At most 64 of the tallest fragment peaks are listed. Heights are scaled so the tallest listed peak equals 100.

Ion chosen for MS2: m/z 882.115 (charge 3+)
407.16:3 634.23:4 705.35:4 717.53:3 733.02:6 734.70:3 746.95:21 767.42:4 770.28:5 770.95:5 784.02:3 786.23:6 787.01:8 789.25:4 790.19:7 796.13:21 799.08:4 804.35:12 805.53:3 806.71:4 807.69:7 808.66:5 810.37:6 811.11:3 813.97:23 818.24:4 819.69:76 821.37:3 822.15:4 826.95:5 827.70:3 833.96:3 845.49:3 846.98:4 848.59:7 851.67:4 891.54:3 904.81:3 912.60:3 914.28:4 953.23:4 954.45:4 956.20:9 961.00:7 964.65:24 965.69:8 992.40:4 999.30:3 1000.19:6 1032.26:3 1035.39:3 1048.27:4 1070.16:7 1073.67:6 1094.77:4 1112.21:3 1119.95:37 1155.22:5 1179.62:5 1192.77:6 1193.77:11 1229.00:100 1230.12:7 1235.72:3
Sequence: DKSGFVAVDQSTTQSTKFPNVFAIG, probability 0.99
Modified residues: none
Formula: C118H182N30O39
Theoretical neutral mass: 2643.3180 Da
Matched intensity: 56%
Bonds covered: 10 of 24
Protein match: Sulfide:quinone oxidoreductase, mitochondrial (hmt2, O94284)
Residues: 315-339
Measured neutral mass: 2643.323 Da
Order not shown by the fragments: D1-V6, A7-V8, D9-T12, T13-Q14, S15-T16, K17-F18, P19-N20, I24-G25
Peak identities: 407.16 y4, 634.23 b6, 717.53 y7, 733.02 b14^2, 746.95 b21^3 or y14-18^2, 796.13 b22^3, 804.35 b8, 805.53 b8 M+1, 819.69 b23^3, 826.95 b16^2, 964.65 b18^2, 1070.16 b20^2, 1119.95 b21^2, 1229.00 b23^2, 1235.72 b12

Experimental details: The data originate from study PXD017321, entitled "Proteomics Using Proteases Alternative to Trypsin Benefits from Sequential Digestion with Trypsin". The sample was sourced from Schizosaccharomyces pombe OY26. Conditions of this sample: strain: oy26; material: whole cell lysate; extract: in-gel digest with AspN. Protease: Asp-N. Data were collected with CID fragmentation on LTQ Orbitrap Elite. Fragment tolerance: 0.5 m/z.